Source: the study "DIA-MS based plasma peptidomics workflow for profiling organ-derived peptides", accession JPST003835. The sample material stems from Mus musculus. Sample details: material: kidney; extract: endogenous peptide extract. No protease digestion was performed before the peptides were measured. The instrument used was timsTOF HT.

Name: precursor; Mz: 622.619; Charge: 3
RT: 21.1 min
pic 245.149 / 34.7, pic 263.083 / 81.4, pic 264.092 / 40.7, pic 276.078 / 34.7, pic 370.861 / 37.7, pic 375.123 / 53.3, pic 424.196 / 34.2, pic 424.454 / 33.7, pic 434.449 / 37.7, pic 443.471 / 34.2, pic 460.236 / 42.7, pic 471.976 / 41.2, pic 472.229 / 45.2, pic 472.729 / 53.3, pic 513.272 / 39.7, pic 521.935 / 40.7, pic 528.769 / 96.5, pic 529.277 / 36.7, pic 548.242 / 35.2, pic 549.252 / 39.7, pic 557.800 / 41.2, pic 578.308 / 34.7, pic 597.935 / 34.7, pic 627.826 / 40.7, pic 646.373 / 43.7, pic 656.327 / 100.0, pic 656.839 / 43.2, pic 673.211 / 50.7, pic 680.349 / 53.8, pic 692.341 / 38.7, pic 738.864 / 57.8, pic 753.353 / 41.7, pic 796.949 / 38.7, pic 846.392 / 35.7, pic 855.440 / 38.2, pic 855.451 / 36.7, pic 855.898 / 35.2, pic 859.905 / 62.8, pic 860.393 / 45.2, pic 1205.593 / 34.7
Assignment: FHNPHVNPLPTGYEDE [probable, 90%]
PTMs: none; Cleavages seen: 7 of 15; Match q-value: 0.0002; From protein: Cytochrome c oxidase subunit 6A1, mitochondrial (Cox6a1, P43024); Species: Mus musculus
What each peak is: 263.083 = y2 | 472.229 = b8^2 | 472.729 = b8^2 iso1 | 528.769 = b9^2 | 627.826 = b11^2 | 656.327 = b12^2 | 846.392 = b7 | 859.905 = b15^2